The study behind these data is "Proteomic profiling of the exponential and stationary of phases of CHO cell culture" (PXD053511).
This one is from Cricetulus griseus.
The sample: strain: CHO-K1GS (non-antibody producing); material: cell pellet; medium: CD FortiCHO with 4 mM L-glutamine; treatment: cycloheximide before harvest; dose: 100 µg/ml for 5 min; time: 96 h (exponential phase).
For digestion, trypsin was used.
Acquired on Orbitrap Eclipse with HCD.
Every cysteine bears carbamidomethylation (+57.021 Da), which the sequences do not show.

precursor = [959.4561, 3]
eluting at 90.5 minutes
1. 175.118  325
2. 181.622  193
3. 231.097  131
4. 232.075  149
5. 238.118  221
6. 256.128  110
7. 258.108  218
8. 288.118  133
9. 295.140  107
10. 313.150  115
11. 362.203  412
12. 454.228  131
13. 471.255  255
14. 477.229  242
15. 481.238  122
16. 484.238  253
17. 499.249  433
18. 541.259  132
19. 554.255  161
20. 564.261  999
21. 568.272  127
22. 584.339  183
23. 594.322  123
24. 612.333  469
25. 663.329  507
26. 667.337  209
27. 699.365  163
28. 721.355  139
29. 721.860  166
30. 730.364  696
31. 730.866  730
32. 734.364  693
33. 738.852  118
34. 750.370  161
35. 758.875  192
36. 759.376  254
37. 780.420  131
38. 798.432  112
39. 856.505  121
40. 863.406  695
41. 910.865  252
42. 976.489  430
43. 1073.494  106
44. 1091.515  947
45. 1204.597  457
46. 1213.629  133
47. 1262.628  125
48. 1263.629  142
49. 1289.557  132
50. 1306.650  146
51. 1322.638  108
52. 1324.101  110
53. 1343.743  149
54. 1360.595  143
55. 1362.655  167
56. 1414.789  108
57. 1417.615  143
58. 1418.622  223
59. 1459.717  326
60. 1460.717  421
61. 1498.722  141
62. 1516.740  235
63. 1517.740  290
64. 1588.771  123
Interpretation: AGEAGLLSVDCSEAGPGTLDLEAVSDSGAK
How sure: high, 99%
Modified residues: only the fixed ones | Molecular formula: C118H194N32O49S | Monoisotopic mass: 2875.3393 Da | Precursor error: +2.5 ppm | Explained intensity: 78% | Bonds covered: 18 of 29 | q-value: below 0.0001 | Neutral mass: 2875.346 Da | Residues the ladder does not order: A1-E3, A4-L6, D10-C11, S12-E13, P16-T18, S27-K30
Marked peaks: y4 = 362.203 | y5 +D = 477.229 | y6 +S = 564.261 | y7 +V = 663.329 | y8 +A = 734.364 | y9 +E = 863.406 | y10 +L = 976.489 | y11 +D = 1091.515 | y12 +L = 1204.597 | y15 +PGT = 1459.717 | y15++ = 730.364 | y16 +G = 1516.740 | y16++ = 758.875 | b3 +AGE = 258.108 | b6 +AGL = 499.249 | b7 +L = 612.333 | b8 +S = 699.365 | b9 +V = 798.432 | b11 +DC = 1073.494 | b13 +SE = 1289.557 | b14 +A = 1360.595 | b15 +G = 1417.615 | y15-H2O++ = 721.355 | y16-H2O = 1498.722 | b6-H2O = 481.238 | b7-H2O = 594.322 | b9-H2O = 780.420 | a6 = 471.255 | a7 = 584.339 | internal PGT-H2O = 238.118 | internal PGT = 256.128 | internal SEA = 288.118 | internal GPGT = 313.150 | internal PGTLD = 484.238 | y15-H2O++ M+1 = 721.860 | y15++ M+1 = 730.866 | y16++ M+1 = 759.376 | b15 M+1 = 1418.622 | y15 M+1 = 1460.717 | y16 M+1 = 1517.740